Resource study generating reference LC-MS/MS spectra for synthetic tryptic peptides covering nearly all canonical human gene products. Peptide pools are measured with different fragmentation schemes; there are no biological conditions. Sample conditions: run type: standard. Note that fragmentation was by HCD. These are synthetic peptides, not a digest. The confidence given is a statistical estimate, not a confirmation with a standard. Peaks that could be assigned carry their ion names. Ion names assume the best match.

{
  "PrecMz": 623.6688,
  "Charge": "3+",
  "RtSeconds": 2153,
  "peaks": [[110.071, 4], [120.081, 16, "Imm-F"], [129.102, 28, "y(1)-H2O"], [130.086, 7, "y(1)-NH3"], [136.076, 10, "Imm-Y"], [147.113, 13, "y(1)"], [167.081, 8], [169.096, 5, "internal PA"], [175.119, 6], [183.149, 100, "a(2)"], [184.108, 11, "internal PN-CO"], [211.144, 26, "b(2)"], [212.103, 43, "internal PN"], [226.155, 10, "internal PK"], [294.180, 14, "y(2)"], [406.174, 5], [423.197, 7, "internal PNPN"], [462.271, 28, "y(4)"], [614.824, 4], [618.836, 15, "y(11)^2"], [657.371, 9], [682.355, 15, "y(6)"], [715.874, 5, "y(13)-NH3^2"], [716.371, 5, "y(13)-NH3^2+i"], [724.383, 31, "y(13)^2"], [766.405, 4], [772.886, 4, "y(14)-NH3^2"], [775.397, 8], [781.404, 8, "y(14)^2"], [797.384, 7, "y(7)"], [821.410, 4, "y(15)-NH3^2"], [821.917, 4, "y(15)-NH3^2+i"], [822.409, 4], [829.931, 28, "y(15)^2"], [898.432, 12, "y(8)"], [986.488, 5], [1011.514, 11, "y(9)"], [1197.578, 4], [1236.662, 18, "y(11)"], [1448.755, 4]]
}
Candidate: PIPNPNPKLTDGYPAFK
P(correct): 99%
Formula: C88H133N21O24 | Precursor error: +0.7 ppm | Intensity explained: 88% | Backbone bonds with an ion: 11 of 16